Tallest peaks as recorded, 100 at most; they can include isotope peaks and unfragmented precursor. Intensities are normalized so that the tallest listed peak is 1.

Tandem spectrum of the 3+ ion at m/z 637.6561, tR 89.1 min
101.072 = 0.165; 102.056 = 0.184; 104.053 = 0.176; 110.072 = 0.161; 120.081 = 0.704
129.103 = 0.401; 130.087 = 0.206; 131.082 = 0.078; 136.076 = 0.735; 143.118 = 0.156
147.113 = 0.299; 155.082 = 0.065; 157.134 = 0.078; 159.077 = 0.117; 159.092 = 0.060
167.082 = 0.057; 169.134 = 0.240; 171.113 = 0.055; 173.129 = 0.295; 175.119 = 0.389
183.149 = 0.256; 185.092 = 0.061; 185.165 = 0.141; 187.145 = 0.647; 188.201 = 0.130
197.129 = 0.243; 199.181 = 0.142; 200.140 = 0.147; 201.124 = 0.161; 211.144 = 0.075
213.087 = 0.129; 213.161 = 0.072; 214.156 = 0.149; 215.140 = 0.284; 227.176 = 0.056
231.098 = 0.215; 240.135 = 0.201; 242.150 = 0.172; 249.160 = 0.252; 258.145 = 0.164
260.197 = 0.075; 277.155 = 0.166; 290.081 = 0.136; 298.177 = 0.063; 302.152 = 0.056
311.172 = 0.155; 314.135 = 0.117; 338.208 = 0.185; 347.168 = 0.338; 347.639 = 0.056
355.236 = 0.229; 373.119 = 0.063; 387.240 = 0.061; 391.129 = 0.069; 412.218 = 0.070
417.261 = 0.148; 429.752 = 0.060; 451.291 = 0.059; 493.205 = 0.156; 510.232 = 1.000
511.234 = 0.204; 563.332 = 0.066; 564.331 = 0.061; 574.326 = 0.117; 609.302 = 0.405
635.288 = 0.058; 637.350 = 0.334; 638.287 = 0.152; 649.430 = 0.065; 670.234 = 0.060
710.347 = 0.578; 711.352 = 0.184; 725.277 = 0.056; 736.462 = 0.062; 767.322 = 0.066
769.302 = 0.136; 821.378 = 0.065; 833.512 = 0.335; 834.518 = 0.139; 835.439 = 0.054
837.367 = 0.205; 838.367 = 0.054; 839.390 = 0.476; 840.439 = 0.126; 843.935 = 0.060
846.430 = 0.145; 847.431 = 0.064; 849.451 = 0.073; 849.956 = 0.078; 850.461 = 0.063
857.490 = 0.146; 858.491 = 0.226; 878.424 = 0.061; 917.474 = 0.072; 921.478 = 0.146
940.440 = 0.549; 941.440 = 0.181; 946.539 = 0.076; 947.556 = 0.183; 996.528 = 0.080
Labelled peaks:
* 175.119 = y1 +R
* 347.168 = y3 +GD
* 510.232 = y4 +Y
* 609.302 = y5 +V
* 710.347 = y6 +T
* 839.390 = y7 +E
* 940.440 = y8 +T
* 242.150 = b2 +QL
* 355.236 = b3 +L
* 493.205 = y4-NH3
* 821.378 = y7-H2O
* 338.208 = b3-NH3
* 451.291 = b4-NH3
* 101.072 = a1
* 214.156 = a2
* 373.119 = int(C[Carbamidomethyl]ET-H2O)
* 391.129 = int(C[Carbamidomethyl]ET)
* 102.056 = E immonium
* 136.076 = Y immonium
* 511.234 = y4 iso1
* 711.352 = y6 iso1
* 941.440 = y8 iso1
Leading candidate: QLLLC[Carbamidomethyl]ETLTETVYGDR - almost certain
Mods: carbamidomethylation on C5; Share of listed intensity explained: 37%; Backbone bonds with an ion: 9 of 15; Protein: Rho guanine nucleotide exchange factor 10-like protein (ARHGEF10L, Q9HCE6); Species: Homo sapiens; Order taken from the database: Q1-L2, L4-L8, G14-D15

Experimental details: This one is from Homo sapiens. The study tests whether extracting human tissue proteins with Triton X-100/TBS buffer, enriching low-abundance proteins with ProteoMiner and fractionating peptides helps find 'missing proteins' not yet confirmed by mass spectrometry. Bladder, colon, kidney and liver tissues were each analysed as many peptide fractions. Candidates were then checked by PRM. Sample details: material: kidney tissue; method: LC-MS/MS, Q Exactive HF. The protease used was trypsin. Fragmentation was done with HCD.